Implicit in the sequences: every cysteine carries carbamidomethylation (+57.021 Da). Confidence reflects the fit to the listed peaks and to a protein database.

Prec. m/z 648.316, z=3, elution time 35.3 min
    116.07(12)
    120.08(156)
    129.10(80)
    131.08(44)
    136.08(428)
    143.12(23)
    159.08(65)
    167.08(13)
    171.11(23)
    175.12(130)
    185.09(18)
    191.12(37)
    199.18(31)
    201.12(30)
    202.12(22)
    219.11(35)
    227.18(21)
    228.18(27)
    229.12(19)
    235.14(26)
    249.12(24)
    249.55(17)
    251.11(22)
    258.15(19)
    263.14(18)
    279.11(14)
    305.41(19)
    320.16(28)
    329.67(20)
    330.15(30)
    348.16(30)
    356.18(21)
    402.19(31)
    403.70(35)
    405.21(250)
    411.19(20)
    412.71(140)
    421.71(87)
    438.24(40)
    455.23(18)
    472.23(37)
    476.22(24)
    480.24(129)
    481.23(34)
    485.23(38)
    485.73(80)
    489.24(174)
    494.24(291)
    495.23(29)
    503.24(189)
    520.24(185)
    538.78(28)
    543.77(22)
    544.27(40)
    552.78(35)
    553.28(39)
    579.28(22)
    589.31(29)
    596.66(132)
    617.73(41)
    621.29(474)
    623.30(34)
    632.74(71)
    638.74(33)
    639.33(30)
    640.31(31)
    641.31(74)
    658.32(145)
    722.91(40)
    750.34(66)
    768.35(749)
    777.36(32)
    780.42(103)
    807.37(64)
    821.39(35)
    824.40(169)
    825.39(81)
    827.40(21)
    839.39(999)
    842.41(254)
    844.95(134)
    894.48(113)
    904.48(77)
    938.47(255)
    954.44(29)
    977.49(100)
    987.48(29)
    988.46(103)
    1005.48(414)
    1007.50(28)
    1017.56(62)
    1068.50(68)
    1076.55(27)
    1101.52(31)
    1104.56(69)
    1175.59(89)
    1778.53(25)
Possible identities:
- QGNRTTPSYVAFTDTER (0.99)
Modified residues: none
Chemical formula: C82H127N25O30
Monoisotopic mass: 1941.9181 Da
Matched intensity: 73%
Bond coverage: 9 of 16
Order taken from the database: Q1-T6, P7-S8, T15-E16
Fragment ions: 120.08 (imm F), 136.08 (imm Y), 143.12 (int(VA-CO)), 167.08 (int(PS-H2O)), 171.11 (int(VA)), 175.12 (y1), 185.09 (int(PS)), 191.12 (int(AF-CO)), 219.11 (int(AF)), 235.14 (int(YV-CO)), 249.12 (int(FT)), 251.11 (int(SY)), 263.14 (int(YV)), 329.67 (b6²⁺), 330.15 (int(PSY-H2O)), 348.16 (int(PSY)), 405.21 (y3), 411.19 (y7-H2O²⁺), 412.71 (b8-H2O²⁺), 421.71 (b8²⁺), 494.24 (b9-H2O²⁺), 503.24 (b9²⁺), 520.24 (y4), 543.77 (b10-H2O²⁺), 552.78 (b10²⁺), 553.28 (b10²⁺+i), 579.28 (b11-H2O²⁺), 621.29 (y5), 640.31 (b6-H2O), 641.31 (b6-NH3), 658.32 (b6), 750.34 (y6-H2O), 768.35 (y6), 821.39 (y7-H2O), 824.40 (b8-H2O), 825.39 (b8-NH3), 839.39 (y7), 842.41 (b8), 938.47 (y8), 977.49 (a9), 987.48 (b9-H2O), 988.46 (b9-NH3), 1005.48 (b9), 1076.55 (a10), 1101.52 (y9), 1104.56 (b10), 1175.59 (b11)

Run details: The sample was taken from Homo sapiens. The data were collected using HCD fragmentation.